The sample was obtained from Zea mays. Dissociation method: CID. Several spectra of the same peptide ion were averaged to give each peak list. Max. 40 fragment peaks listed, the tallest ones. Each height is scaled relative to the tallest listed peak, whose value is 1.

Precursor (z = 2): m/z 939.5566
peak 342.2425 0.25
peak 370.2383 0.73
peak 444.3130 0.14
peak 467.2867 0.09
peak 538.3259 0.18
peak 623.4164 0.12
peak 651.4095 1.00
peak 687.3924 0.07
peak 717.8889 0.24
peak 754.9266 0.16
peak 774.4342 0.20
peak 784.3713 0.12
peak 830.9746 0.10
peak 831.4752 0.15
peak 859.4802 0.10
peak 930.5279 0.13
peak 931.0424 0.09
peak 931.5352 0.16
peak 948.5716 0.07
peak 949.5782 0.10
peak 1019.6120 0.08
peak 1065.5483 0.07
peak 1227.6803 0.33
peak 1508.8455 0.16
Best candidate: KGAIPALPTVATAQDLIAK, probability 99%
Theoretical neutral mass: 1877.0986 Da | Explained intensity: 91% | Backbone bonds with an ion: 10 of 18 | Protein: Fructokinase-2 (FRK2, Q6XZ78) | Residues the ladder does not order: K1-I4, P8-V10, T12-A13, Q14-D15, A18-K19
Identified fragments:
651.41,b7
370.24,b4
1227.68,y12
342.24,a4
717.89,b15²⁺
774.43,b16²⁺
538.33,b6
1508.85,y15
931.54,b10-NH3
754.93,y15²⁺
831.48,b17²⁺ isotope
444.31,y4
623.42,a7
859.48,y8
830.97,b17²⁺
931.04,precursor-NH3²⁺
467.29,b5
1019.61,b11
948.57,b10
687.39,y6